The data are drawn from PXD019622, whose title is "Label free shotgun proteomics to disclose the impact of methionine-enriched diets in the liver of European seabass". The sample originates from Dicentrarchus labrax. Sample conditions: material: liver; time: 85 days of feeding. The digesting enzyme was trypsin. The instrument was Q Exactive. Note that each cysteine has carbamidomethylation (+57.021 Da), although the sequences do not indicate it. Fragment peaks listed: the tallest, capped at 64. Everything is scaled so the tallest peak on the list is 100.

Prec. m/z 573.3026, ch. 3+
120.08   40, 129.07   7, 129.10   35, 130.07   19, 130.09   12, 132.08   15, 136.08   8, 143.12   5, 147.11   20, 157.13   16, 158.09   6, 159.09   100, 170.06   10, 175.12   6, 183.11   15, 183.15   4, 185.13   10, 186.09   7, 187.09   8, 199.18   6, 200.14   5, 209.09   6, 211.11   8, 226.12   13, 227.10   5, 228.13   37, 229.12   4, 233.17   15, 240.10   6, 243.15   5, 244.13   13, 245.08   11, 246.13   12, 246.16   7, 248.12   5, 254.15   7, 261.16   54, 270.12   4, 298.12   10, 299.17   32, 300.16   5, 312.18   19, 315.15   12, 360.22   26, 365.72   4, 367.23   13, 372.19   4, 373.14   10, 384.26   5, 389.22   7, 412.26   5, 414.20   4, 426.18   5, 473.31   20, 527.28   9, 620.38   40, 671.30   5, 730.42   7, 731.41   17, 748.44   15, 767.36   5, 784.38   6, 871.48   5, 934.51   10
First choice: LNALDEQWQFLVNK
Assignment confidence: 99%
Chemical formula: C79H120N20O23; Mass error: +1.4 ppm; Bonds covered: 11 of 13; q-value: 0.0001; Organism: Dicentrarchus labrax; Precursor neutral mass: 1716.886 Da
Explained peaks: 147.11 [y1], 261.16 [y2], 360.22 [y3], 473.31 [y4], 620.38 [y5], 748.44 [y6], 934.51 [y7], 228.13 [b2], 299.17 [b3], 412.26 [b4], 527.28 [b5], 784.38 [b7], 129.10 [y1-H2O], 130.09 [y1-NH3], 243.15 [y2-H2O], 244.13 [y2-NH3], 731.41 [y6-NH3], 211.11 [b2-NH3], 767.36 [b7-NH3], 200.14 [a2], 384.26 [a4], 157.13 [int(AL-CO)], 158.09 [int(NA-CO)], 185.13 [int(AL)], 186.09 [int(NA)], 229.12 [int(LD)], 245.08 [int(DE)], 300.16 [int(ALD)], 315.15 [int(QW)], 373.14 [int(DEQ)], 389.22 [int(QFL)], 414.20 [int(NALD)], 120.08 [Imm-F], 159.09 [Imm-W]